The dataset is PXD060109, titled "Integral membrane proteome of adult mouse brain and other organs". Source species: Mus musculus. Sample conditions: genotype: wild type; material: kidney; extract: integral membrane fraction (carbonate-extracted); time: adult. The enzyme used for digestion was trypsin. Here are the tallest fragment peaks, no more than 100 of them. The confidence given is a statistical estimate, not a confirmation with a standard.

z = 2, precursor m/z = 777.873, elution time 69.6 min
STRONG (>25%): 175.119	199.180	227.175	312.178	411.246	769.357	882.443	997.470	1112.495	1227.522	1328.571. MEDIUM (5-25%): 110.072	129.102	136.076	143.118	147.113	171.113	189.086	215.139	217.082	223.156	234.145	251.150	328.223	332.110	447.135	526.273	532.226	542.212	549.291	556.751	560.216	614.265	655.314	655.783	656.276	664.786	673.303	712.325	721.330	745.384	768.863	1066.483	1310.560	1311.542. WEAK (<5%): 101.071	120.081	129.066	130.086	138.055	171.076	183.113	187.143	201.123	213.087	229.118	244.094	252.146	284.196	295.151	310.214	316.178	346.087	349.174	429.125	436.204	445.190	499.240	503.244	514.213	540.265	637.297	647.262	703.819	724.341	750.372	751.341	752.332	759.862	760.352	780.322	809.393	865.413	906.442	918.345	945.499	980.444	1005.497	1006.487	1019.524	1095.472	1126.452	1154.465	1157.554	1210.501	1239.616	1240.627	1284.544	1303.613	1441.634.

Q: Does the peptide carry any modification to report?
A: No, there is none to report.

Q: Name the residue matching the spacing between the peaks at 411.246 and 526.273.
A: Taking the difference yields 115.027, in agreement with aspartate (D), residue mass 115.027.

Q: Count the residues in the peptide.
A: Length: 13 residues.

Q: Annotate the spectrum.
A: {"y1": 175.12, "y2": 312.18, "y3": 411.25, "y4": 526.27, "y5": 655.31, "y6": 769.36, "y7": 882.44, "y8": 997.47, "y8++": 499.24, "y9": 1112.50, "y9++": 556.75, "y10": 1227.52, "y10++": 614.27, "y11": 1328.57, "y11++": 664.79, "y12++": 721.33, "b2": 227.18, "b3": 328.22, "b6": 673.30, "y2-NH3": 295.15, "y6-H2O": 751.34, "y6-NH3": 752.33, "y7-NH3": 865.41, "y8-NH3": 980.44, "y9-NH3": 1095.47, "y10-NH3": 1210.50, "y11-H2O": 1310.56, "y11-NH3": 1311.54, "y11-H2O++": 655.78, "y11-NH3++": 656.28, "y12-H2O++": 712.33, "b3-H2O": 310.21, "b5-H2O": 540.27, "a2": 199.18, "p-H2O++": 768.86, "int. LT-CO": 187.14, "int. TD-CO": 189.09, "int. DL-CO": 201.12, "int. LT": 215.14, "int. TD": 217.08, "int. DL": 229.12, "int. NE": 244.09, "int. TDD": 332.11, "int. DDD": 346.09, "int. LTDD": 445.19, "int. TDDD": 447.14, "imm H": 110.07}

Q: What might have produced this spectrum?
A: LLTDDDLNEDVHR (confidence 99%)

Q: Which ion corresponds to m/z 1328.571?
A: m/z: 1328.571 | Ion: y11 | Description: the last 11 residues (TDDDLNEDVHR), charge 1+